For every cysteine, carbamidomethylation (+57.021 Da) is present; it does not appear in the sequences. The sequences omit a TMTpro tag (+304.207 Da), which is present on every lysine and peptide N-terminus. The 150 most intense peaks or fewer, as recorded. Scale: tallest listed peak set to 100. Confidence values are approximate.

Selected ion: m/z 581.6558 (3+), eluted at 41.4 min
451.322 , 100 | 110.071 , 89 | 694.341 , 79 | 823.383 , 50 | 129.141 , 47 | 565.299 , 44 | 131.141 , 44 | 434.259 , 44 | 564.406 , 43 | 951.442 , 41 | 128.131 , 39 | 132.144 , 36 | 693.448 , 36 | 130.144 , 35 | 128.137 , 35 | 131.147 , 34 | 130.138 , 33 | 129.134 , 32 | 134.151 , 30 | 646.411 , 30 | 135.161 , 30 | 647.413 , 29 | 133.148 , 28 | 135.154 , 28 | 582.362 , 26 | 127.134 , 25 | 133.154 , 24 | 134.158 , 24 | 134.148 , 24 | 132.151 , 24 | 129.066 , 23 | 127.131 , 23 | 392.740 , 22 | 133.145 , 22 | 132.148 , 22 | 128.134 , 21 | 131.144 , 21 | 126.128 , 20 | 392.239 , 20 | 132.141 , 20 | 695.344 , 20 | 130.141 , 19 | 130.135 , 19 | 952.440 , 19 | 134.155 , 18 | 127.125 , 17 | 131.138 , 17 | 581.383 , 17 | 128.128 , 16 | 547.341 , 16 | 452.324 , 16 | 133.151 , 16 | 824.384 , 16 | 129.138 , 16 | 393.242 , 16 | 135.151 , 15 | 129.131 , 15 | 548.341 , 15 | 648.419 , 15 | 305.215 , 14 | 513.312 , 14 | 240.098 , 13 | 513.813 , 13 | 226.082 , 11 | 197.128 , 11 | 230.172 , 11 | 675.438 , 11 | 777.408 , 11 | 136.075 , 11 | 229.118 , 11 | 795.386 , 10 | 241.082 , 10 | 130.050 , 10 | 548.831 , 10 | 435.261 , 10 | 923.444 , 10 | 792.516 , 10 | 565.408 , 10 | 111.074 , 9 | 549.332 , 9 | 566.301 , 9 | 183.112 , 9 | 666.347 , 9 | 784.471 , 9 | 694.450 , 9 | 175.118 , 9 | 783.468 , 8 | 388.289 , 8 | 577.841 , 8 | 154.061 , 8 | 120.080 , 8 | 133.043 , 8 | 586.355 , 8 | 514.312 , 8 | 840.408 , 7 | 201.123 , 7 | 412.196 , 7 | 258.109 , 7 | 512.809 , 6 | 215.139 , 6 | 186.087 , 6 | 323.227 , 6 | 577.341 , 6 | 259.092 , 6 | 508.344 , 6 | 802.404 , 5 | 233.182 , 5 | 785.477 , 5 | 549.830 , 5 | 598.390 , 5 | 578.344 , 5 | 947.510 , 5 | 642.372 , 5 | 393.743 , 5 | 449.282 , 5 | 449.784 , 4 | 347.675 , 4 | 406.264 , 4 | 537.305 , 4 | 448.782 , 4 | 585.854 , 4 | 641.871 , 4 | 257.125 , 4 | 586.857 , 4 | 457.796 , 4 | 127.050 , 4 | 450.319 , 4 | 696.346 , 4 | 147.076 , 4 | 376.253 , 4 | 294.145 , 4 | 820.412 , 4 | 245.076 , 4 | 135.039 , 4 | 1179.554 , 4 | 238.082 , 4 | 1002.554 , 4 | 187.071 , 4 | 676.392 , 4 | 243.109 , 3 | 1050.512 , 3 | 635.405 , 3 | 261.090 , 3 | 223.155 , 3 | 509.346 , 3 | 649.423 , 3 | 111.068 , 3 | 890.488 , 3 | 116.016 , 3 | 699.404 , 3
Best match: EMEEQVEIK (99%)
PTMs: only the fixed ones
Matched intensity: 68%
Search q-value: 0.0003
Species: Homo sapiens
Observed mass: 1741.946 Da
Order taken from the database: none
Fragment matches:
m/z 451.322: y1
m/z 564.406: y2
m/z 693.448: y3
m/z 792.516: y4
m/z 434.259: b1
m/z 565.299: b2
m/z 694.341: b3
m/z 823.383: b4
m/z 951.442: b5
m/z 1050.512: b6
m/z 1179.554: b7
m/z 675.438: y3-H2O
m/z 406.264: a1
m/z 537.305: a2
m/z 666.347: a3
m/z 795.386: a4
m/z 923.444: a5
m/z 201.123: internal-VE-CO
m/z 229.118: internal-VE
m/z 240.098: internal-EQ-H2O
m/z 241.082: internal-EE-H2O
m/z 258.109: internal-EQ
m/z 259.092: internal-EE
m/z 261.090: internal-ME
m/z 305.215: tag ion
m/z 126.128: tag reporter
m/z 127.125: tag reporter
m/z 127.131: tag reporter
m/z 127.134: tag reporter
m/z 128.128: tag reporter
m/z 128.131: tag reporter
m/z 128.134: tag reporter
m/z 128.137: tag reporter
m/z 129.131: tag reporter
m/z 129.134: tag reporter
m/z 129.138: tag reporter
m/z 129.141: tag reporter
m/z 130.135: tag reporter
m/z 130.138: tag reporter
m/z 130.141: tag reporter
m/z 130.144: tag reporter
m/z 131.138: tag reporter
m/z 131.141: tag reporter
m/z 131.144: tag reporter
m/z 131.147: tag reporter
m/z 132.141: tag reporter
m/z 132.144: tag reporter
m/z 132.148: tag reporter
m/z 132.151: tag reporter
m/z 133.145: tag reporter
m/z 133.148: tag reporter
m/z 133.151: tag reporter
m/z 133.154: tag reporter
m/z 134.148: tag reporter
m/z 134.151: tag reporter
m/z 134.155: tag reporter
m/z 134.158: tag reporter
m/z 135.151: tag reporter
m/z 135.154: tag reporter
m/z 135.161: tag reporter
m/z 435.261: b1 iso1
m/z 452.324: y1 iso1
m/z 565.408: y2 iso1
m/z 566.301: b2 iso1
m/z 694.450: y3 iso1
m/z 695.344: b3 iso1
m/z 696.346: b3 iso2
m/z 824.384: b4 iso1
m/z 952.440: b5 iso1

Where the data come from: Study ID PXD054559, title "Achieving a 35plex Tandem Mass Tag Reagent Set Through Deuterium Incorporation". Sample organism: Homo sapiens. Sample details: material: cells. Digestion: trypsin. The peptide ions were fragmented by HCD.